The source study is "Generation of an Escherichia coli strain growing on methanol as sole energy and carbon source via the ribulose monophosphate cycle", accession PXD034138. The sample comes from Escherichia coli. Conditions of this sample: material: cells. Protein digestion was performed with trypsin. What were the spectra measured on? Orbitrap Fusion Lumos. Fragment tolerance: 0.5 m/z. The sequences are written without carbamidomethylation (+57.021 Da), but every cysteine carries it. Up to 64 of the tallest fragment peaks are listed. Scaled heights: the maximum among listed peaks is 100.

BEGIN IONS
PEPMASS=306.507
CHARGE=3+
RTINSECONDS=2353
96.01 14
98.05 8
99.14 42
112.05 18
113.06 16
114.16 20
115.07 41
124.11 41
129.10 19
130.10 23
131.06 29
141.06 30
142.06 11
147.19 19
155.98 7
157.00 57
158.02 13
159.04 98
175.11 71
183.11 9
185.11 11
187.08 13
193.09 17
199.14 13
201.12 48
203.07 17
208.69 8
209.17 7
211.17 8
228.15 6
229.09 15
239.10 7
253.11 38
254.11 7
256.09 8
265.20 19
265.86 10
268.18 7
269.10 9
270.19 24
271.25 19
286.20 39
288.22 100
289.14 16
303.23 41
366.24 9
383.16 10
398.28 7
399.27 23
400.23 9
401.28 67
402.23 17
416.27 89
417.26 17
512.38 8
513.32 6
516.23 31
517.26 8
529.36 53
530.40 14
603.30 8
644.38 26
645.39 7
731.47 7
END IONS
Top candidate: EGSDKLLR - 98%
Monoisotopic mass: 916.4978 Da
Intensity explained: 43%
Cleavages seen: 6 of 7
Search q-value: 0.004
Protein: Methionine--tRNA ligase (metG, Q8X7E7)
Precursor neutral mass: 916.499 Da
Specificity: one end was not made by the enzyme
Order taken from the database: E1-G2
Explained peaks: y1-H2O 157.00 | a2 159.04 | y1 175.11 | b2 187.08 | y3++ 201.12 | b3-H2O 256.09 | y4++ 265.20 | y2-H2O 270.19 | y2 288.22 | y6++ 366.24 | y3 401.28 | y3 13C 402.23 | y4-NH3 512.38 | y4 529.36 | y4 13C 530.40 | y5 644.38 | y5 13C 645.39 | y6 731.47